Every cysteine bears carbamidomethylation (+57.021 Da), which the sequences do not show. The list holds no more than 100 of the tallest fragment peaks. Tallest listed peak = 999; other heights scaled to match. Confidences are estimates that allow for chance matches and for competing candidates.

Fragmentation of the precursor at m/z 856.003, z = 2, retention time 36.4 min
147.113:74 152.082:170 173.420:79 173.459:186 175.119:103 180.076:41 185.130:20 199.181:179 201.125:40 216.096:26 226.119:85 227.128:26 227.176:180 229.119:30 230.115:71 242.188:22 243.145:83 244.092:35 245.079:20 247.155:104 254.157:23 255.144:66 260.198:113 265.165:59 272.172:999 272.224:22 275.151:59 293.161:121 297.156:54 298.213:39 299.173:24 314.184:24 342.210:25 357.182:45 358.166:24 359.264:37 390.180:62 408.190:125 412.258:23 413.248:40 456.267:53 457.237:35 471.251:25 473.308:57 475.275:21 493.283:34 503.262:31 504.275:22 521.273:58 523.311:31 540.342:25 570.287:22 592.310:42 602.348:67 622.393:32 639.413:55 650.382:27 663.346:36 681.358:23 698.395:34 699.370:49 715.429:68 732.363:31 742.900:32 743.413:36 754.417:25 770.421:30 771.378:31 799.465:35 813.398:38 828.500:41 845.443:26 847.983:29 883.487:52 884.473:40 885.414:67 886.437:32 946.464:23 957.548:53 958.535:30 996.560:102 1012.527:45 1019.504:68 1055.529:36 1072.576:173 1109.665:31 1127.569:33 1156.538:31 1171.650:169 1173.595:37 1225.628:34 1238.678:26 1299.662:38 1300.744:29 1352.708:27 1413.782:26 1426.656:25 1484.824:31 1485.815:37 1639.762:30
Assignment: ILANKVDEIIENVLK
P(correct): 99%
Could also be: none
PTMs: none; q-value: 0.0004; Source protein: Glycosyltransferase, group 1 family protein (HMPREF0397_1952, D5RFG7); Protein positions: 388-402; Species: Fusobacterium nucleatum; Neutral mass: 1709.991 Da; Order taken from the database: none
Assigned peaks:
147.113 → y1
199.181 → a2
227.176 → b2
260.198 → y2
298.213 → b3
342.210 → NKV internal
359.264 → y3
412.258 → b4
413.248 → ANKV internal
457.237 → NKVD internal
473.308 → y4
540.342 → b5
602.348 → y5
622.393 → b6-NH3
639.413 → b6
650.382 → y11++
698.395 → y6-NH3
715.429 → y6
799.465 → y14++
883.487 → b8
957.548 → y8
996.560 → b9
1072.576 → y9
1109.665 → b10
1171.650 → y10
1238.678 → b11
1413.782 → y12
1484.824 → y13
1485.815 → y13 isotope

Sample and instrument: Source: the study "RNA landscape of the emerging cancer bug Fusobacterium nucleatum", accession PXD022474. The sample was taken from Fusobacterium nucleatum subsp. nucleatum ATCC 23726. Conditions of this sample: strain: ATCC 23726. The proteins were cleaved with trypsin. The fragmentation method was HCD, and the measurements were made on Orbitrap Fusion.